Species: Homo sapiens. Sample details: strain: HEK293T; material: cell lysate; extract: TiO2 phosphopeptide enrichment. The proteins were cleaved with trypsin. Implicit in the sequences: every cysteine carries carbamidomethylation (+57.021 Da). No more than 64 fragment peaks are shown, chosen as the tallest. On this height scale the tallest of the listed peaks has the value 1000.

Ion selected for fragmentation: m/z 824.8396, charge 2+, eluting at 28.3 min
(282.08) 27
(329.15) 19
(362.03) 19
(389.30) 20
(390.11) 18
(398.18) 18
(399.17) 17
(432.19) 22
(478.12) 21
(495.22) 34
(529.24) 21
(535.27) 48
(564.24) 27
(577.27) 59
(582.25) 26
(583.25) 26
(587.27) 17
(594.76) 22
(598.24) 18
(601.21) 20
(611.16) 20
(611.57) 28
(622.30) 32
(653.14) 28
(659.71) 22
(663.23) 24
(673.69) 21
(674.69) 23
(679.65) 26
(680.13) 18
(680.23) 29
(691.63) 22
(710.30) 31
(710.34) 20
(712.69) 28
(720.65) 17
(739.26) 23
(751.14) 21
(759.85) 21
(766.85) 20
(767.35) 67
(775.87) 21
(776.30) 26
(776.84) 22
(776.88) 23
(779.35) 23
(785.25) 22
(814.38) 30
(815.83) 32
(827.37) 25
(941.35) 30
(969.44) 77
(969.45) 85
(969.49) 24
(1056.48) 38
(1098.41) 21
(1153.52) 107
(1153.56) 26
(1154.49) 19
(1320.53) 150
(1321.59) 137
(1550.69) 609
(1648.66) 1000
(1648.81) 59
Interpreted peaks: 1648.66 -> prec, 1320.53 -> y11, 1153.52 -> y10, 969.44 -> y8, 577.27 -> y10(2+), 535.27 -> y4, 1056.48 -> y9, 495.22 -> b6-98, 622.30 -> y5, 815.83 -> prec-18(2+), 710.30 -> y12(2+), 680.23 -> b7, 582.25 -> b7-98
Best candidate: GGDVS[+79.9663]PSPYSSSSWR, probability 99%
Molecular formula: C67H98N19O28P
Precursor mass error: +4.9 ppm
From protein: Cyclin-dependent kinase 13 (CDK13, Q14004)
Species: Homo sapiens
Precursor neutral mass: 1647.665 Da
Residues whose order the peaks leave open: G1-D3, P8-S10, S12-R15